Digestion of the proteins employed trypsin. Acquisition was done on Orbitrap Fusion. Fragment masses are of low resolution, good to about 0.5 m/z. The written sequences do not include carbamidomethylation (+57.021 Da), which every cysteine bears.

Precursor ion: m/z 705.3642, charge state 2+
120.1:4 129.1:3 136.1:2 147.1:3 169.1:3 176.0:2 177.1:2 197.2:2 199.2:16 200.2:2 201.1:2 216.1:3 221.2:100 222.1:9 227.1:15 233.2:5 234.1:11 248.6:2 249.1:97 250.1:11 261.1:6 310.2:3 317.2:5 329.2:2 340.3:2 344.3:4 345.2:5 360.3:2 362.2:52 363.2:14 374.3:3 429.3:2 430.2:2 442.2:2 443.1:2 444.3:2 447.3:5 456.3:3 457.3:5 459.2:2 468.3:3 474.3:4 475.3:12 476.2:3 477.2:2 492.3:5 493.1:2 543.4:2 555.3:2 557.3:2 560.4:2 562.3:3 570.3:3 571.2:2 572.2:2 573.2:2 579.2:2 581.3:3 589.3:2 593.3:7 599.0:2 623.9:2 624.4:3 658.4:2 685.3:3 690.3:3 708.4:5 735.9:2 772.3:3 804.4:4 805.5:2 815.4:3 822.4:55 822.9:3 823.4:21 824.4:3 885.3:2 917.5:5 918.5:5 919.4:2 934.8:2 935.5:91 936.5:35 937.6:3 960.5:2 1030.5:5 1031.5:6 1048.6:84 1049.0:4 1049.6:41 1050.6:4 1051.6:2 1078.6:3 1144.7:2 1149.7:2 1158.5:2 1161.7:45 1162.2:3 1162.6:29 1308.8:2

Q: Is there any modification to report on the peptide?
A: None to report.

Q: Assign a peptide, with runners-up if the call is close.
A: TFILLDNTEESK
Chance of being right: 99%
Runners-up: none

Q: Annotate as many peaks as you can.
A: y1 147.1, y2 234.1, y3 363.2, y4 492.3, y5 593.3, y7 822.4, y8 935.5, y8^2 468.3, y9 1048.6, y10 1161.7, y10^2 581.3, y11 1308.8, b2 249.1, b3 362.2, b4 475.3, y1-H2O 129.1, y2-H2O 216.1, y4-H2O 474.3, y6-NH3 690.3, y7-H2O 804.4, y8-H2O 917.5, y9-NH3 1031.5, b3-H2O 344.3, b4-H2O 457.3, b6-H2O 685.3, a2 221.2, a4 447.3, imm F 120.1, b4 isotope 476.2, y4 isotope 493.1, y7-H2O isotope 805.5, y8 isotope 936.5

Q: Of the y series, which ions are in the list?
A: y1, y2, y3, y4, y5, y7, y8, y9, y10 and y11.

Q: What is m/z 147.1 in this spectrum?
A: The peak at m/z 147.1 is assigned to y1, which represents the last residue (K), charge 1+.

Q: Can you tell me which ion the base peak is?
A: The ion a2 gives the peak at m/z 221.2; it corresponds to the first 2 residues (TF), charge 1+, minus CO.

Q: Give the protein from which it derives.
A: Endonuclease GajA/Old nuclease/RecF-like AAA domain-containing protein (Nmar_1398, A9A3N2), residues 536 to 547.